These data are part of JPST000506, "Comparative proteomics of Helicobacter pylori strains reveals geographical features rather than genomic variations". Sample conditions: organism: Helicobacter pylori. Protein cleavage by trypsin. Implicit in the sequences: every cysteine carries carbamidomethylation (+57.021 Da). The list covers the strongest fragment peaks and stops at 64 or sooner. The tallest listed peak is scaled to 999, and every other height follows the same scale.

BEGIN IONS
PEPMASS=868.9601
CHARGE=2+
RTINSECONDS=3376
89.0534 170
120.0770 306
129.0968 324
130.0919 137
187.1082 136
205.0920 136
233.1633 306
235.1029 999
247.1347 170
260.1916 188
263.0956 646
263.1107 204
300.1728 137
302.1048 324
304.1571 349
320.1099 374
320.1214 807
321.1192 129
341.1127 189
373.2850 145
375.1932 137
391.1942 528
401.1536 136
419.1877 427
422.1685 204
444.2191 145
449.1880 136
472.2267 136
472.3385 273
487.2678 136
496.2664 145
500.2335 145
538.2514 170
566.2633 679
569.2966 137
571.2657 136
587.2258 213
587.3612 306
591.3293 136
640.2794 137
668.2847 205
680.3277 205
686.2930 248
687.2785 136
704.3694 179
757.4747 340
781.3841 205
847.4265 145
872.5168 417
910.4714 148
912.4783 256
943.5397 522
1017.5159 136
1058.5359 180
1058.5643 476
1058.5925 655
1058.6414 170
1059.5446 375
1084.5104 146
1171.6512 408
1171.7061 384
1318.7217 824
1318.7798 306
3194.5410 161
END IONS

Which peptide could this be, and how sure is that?
1. DFGVFIN(deam)ADGIDVLIK (near certain, 99%)

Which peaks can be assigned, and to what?
a2 235.1029
y2 260.1916
b3 320.1214
y3 373.2850
a4 391.1942
b4 419.1877
y4 472.3385
b5 566.2633
y5 587.3612
y7 757.4747
y8 872.5168
y9 943.5397
y10 1058.5643
y11 1171.6512
y12 1318.7217

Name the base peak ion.
The peak at m/z 235.1029 is a2: the first 2 residues (DF), charge 1+, minus CO.

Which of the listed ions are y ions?
y2, y3, y4, y5, y7, y8, y9, y10, y11 and y12.